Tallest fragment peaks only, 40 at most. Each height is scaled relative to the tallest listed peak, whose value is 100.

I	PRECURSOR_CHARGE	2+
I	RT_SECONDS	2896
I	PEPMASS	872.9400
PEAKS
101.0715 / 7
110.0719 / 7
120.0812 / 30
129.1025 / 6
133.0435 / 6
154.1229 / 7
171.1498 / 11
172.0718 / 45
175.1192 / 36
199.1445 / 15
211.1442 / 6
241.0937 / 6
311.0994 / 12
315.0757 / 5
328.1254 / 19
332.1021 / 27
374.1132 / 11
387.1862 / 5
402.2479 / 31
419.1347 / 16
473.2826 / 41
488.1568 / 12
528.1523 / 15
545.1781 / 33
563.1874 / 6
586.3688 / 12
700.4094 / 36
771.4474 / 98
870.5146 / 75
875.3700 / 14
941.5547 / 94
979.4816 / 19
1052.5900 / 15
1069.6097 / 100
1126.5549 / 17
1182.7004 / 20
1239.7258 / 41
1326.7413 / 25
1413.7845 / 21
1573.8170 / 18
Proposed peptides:
#1 [Carbamyl]-QC[Carbamidomethyl]SSGLQAVANIAGGIR [90%]
Modifications: carbamylation on the N-terminus and carbamidomethylation on C2 | Elemental formula: C70H121N25O25S | Theoretical neutral mass: 1743.8686 Da | Precursor error: -1.8 ppm | Share of listed intensity explained: 82% | Backbone bonds with an ion: 14 of 16 | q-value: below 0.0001
Marked peaks: [(101.07, "Q immonium"), (133.04, "C(cam) immonium"), (172.07, "b1"), (175.12, "y1"), (315.08, "b2-NH3"), (332.10, "b2"), (402.25, "y4"), (419.13, "b3"), (473.28, "y5"), (488.16, "b4-H2O"), (545.18, "b5-H2O"), (563.19, "b5"), (586.37, "y6"), (700.41, "y7"), (771.45, "y8"), (870.51, "y9"), (875.37, "b8"), (941.55, "y10"), (1052.59, "y11-NH3"), (1069.61, "y11"), (1182.70, "y12"), (1239.73, "y13"), (1326.74, "y14"), (1413.78, "y15"), (1573.82, "y16")]

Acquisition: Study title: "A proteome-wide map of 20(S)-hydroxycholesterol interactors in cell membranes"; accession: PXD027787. Sample species: Mus musculus. Conditions of this sample: strain: NIH3T3; material: cell lysate; extract: biotinylated 20(S)-hydroxycholesterol probe pulldown. The sample was digested using trypsin. Frag. method: HCD.